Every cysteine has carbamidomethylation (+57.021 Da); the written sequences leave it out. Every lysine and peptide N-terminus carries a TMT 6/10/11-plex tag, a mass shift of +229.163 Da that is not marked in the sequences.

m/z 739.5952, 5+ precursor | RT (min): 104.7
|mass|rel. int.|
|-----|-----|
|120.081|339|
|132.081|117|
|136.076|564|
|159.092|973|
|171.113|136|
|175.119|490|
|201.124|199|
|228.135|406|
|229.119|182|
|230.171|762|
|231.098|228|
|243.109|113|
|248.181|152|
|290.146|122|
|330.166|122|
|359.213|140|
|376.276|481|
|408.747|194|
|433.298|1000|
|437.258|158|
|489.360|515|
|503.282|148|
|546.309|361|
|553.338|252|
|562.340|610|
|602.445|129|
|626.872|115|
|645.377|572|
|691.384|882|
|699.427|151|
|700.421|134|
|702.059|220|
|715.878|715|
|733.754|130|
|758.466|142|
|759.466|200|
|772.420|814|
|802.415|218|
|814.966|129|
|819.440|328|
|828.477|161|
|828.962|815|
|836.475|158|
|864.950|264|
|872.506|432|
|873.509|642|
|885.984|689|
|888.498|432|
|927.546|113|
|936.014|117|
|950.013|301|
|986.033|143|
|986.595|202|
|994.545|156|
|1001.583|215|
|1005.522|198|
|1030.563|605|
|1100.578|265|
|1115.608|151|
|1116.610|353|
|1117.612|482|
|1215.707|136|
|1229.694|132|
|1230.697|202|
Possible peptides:
1. SWITEAERVELLNQATEVINYWQEEGK (99%)
Formula: C160[13C]8H259N39[15N]2O52; Theoretical neutral mass: 3692.9092 Da; Mass error: +8.2 ppm; Matched intensity: 52%; Backbone bonds with an ion: 13 of 26; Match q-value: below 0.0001; Organism: Synechococcus elongatus; Observed mass: 3692.940 Da; Order not shown by the fragments: S1-W2, I3-E10, A15-E17, V18-Y21
Peak assignments: imm Y (136.076), imm W (159.092), internal VE-28 (201.124), internal LN (228.135), internal VE (229.119), whole tag (230.171), internal TE (231.098), internal NQ (243.109), internal TEV (330.166), y1 (376.276), y2 (433.298), b2 (503.282), y3 (562.340), y4 (691.384), b10^2 (715.878), b11^2 (772.420), y5-17 (802.415), y5 (819.440), b12^2 (828.962), b13^2 (885.984), b14^2 (950.013), y6 (1005.522), b17^2 (1100.578)
Likely also present: SSAAVLGGLIDIGNTVLLDR/3 at m/z 738.43, with y1 (175.119), y2 (290.146), b4 (546.309), b5 (645.377), b6 (758.466), b8 (872.506), y10 (1115.608)

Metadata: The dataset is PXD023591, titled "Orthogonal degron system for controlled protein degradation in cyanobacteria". This one is from Synechococcus elongatus PCC 7942 = FACHB-805. Recorded for this sample: strain: PCC 7942; method: TMT labelling, nanoLC-MS/MS Q Exactive HF-X, HCD DDA; mixed conditions: uninduced, 2 h induced, 4 h induced degron system (3 replicates each). Digestion was done with trypsin.